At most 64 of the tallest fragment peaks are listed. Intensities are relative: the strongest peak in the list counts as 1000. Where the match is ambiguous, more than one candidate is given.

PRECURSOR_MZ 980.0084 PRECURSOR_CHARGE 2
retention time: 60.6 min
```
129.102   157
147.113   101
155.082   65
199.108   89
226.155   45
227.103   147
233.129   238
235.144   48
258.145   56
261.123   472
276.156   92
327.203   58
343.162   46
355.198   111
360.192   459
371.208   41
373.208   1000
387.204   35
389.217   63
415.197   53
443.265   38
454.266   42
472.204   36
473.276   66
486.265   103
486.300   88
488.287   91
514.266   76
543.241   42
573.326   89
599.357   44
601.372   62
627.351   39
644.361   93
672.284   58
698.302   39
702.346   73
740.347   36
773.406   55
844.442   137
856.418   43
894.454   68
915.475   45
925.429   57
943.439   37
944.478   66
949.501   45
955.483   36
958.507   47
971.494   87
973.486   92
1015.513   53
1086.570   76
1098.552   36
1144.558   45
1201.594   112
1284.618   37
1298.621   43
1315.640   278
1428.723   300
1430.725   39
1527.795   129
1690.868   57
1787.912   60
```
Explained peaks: y1 +K 147.11, y2 +E 276.16, y3 +P 373.21, y5 +SL 573.33, y6 +A 644.36, y7 +E 773.41, y8 +A 844.44, y9 +E 973.49, y10 +L 1086.57, y11 +D 1201.59, y13 +LN 1428.72, y14 +V 1527.80, y15 +Y 1690.87, y16 +P 1787.91, y16²⁺ 894.45, y1-H2O 129.10, y2-H2O 258.15, y3-H2O 355.20, y9-H2O 955.48, b3-NH3 415.20, b4-NH3 514.27, b5-NH3 627.35, b7-NH3 856.42, b9-NH3 1098.55, b11-NH3 1298.62, parent-NH3²⁺ 971.49, PE-CO internal 199.11, PE internal 227.10, PY-CO internal 233.13, PY internal 261.12, VLN internal 327.20, LND internal 343.16, PYV internal 360.19, NDLE internal 472.20, PYVL internal 473.28, PYVLND internal 702.35
Best match: (+43.01)-KPYVLNDLEAEASLPEK
Estimated probability: 99%
Mods: carbamylation on the N-terminus; Chemical formula: C87H139N21O30; Cleavages seen: 14 of 16; Protein: Nucleolar protein 16 (NOP16, Q9Y3C1); Residues: 90-106; Observed mass: 1958.002 Da

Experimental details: Derived from Homo sapiens. Conditions of this sample: clinical group: histologically normal; time: adult; material: CD4+ T cells; extract: basic reversed-phase peptide fractionation; method: basic reversed-phase fractionation, LTQ Orbitrap Elite; fraction: 14. The digestion used trypsin. Note that fragmentation was by HCD.